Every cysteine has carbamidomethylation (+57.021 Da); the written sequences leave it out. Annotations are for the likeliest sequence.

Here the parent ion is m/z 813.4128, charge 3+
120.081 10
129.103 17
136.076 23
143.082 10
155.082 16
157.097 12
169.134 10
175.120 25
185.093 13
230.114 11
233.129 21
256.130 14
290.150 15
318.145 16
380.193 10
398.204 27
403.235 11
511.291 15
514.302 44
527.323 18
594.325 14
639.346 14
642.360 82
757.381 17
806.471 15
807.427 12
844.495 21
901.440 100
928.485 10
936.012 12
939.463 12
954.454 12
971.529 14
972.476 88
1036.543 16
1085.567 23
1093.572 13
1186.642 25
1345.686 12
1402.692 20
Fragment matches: y8 at 901.440, y9 at 972.476, y5 at 642.360, y4 at 514.302, b5 at 398.204, y1 at 175.120, imm(Y) at 136.076, y10 at 1085.567, y13 at 1402.692, y6 at 757.381, b11 at 1036.543, internal GP at 155.082, internal GPY at 318.145, internal PVSNL at 511.291, b7 at 594.325, internal PVSNLQ at 639.346, internal ASP at 256.130, b12 at 1093.572, internal SP at 185.093, y9-H2O at 954.454, internal SP-CO at 157.097, parent-H2O+++ at 807.427, y12 at 1345.686, b3 at 230.114, b5-H2O at 380.193, b2 at 143.082
Shortlist:
1. AASPAPVSNLQGPYLASGDQPLER, probable, 90%
Mods: none
Molecular formula: C106H168N30O36
Precursor error: -2.9 ppm
Bonds covered: 13 of 23
Species: Homo sapiens
Neutral mass: 2437.217 Da
Stretches of unproven order: P4-A5, P6-V7, S8-Q11, P13-Y14, S17-G18, P21-E23

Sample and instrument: The sample was obtained from Homo sapiens. Fragmentation used: HCD.